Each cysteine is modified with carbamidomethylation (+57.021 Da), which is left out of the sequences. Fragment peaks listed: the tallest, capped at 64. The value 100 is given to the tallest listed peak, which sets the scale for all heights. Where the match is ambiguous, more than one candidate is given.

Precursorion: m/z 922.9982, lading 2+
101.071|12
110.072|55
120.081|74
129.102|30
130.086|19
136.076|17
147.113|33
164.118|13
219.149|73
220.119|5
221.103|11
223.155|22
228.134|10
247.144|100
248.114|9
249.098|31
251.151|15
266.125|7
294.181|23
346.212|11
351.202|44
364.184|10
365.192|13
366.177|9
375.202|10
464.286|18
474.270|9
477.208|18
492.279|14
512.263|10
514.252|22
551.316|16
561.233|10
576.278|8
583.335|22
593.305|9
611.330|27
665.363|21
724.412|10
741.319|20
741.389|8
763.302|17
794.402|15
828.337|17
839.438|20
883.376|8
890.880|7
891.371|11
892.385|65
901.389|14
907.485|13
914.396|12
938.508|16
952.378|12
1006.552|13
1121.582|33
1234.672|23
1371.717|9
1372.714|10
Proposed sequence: VFVQHIDVLENSLGFK
Assignment confidence: 99%
Mods: none | Monoisotopic mass: 1843.9832 Da | Error: -0.8 ppm | Bonds covered: 14 of 15 | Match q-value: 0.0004 | Stretches of unproven order: V1-F2
Fragment ions:
101.071  immonium Q
110.072  immonium H
120.081  immonium F
129.102  y1-H2O
130.086  y1-NH3
147.113  y1
219.149  a2
223.155  int. HI-CO
228.134  int. VQ
247.144  b2
251.151  int. HI
266.125  int. QH
294.181  y2
346.212  b3
351.202  y3
365.192  int. VQH
366.177  int. HID
375.202  int. FVQ
464.286  y4
474.270  b4
512.263  int. FVQH
551.316  y5
583.335  a5
611.330  b5
665.363  y6
724.412  b6
741.389  y13-H2O 2+
794.402  y7
839.438  b7
907.485  y8
938.508  b8
1006.552  y9
1121.582  y10
1234.672  y11
1371.717  y12
1372.714  y12 isotope

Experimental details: The sample was prepared from Rattus norvegicus. Recorded for this sample: method: nanoLC-MS/MS, data-dependent acquisition, label-free. Digestion protease: trypsin.